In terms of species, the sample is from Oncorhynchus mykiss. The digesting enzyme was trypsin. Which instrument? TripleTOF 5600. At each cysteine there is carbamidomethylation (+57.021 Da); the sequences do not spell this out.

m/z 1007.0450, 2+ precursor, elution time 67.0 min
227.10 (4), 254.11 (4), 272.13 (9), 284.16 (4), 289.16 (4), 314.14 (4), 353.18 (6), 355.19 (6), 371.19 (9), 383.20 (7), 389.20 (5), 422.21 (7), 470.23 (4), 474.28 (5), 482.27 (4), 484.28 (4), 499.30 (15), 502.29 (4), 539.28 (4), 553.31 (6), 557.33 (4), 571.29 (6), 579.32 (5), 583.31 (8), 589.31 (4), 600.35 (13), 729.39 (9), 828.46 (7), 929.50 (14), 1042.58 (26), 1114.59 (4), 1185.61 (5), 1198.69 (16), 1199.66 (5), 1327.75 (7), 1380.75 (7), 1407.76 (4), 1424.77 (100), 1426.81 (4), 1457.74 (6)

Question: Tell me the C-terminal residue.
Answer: It is arginine (R).

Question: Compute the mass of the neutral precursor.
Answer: It comes to 2012.075 Da, via (m/z − 1.00728) × 2.

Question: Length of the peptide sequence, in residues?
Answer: 19 residues long.

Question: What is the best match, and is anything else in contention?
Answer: VTSTLSPEGVLTVETPLNR [high]

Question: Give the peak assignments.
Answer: 1424.77 is y13, 1042.58 is y9, 1198.69 is y11, 499.30 is y4, 929.50 is y8, 600.35 is y5, 729.39 is y6, 371.19 is b4-H2O, 272.13 is y2-NH3, 583.31 is y5-NH3, 828.46 is y7, 389.20 is b4, 482.27 is y4-NH3, 484.28 is b5-H2O, 1407.76 is y13-NH3, 227.10 is int PE, 289.16 is y2, 314.14 is int SPE, 502.29 is b5, 589.31 is b6

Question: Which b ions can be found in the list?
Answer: b4, b5 and b6.

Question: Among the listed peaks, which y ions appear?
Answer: y2, y4, y5, y6, y7, y8, y9, y11 and y13.

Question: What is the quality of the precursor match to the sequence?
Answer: Using the theoretical m/z of 1007.0468, one obtains an error of -1.8 ppm.